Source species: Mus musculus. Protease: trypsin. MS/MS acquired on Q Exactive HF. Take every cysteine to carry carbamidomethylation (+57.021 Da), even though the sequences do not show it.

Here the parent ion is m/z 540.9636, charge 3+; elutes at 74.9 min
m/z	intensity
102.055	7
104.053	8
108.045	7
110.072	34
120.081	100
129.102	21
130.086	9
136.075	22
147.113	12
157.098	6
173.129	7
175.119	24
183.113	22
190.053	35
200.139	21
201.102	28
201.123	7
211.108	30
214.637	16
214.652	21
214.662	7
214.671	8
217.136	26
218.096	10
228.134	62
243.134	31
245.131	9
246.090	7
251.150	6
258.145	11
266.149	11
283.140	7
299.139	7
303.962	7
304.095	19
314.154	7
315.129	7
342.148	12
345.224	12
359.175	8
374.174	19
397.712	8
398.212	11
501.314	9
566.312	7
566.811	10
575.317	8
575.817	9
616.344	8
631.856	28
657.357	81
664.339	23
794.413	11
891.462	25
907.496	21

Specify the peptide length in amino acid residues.
A total of 14 residues.

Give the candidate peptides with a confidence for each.
- LNMLEIIHPGQVEK, very strong, 99%

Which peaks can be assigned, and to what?
102.06 = imm(E), 104.05 = imm(M), 110.07 = imm(H), 129.10 = y1-H2O+, 130.09 = y1-NH3+, 147.11 = y1+, 200.14 = a2+, 211.11 = b2-NH3+, 228.13 = b2+, 258.15 = y2-H2O+, 283.14 = internal PGQ, 342.15 = b3-NH3+, 359.18 = b3+, 374.17 = internal MLE, 397.71 = y7++, 566.31 = y10-H2O++, 566.81 = y10-NH3++, 575.32 = y10++, 575.82 = y10++ M+1, 631.86 = y11++, 657.36 = y6+, 794.41 = y7+, 907.50 = y8+

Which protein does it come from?
IQ calmodulin-binding motif-containing protein 1 (Iqcb1, Q8BP00), residues 368 to 381.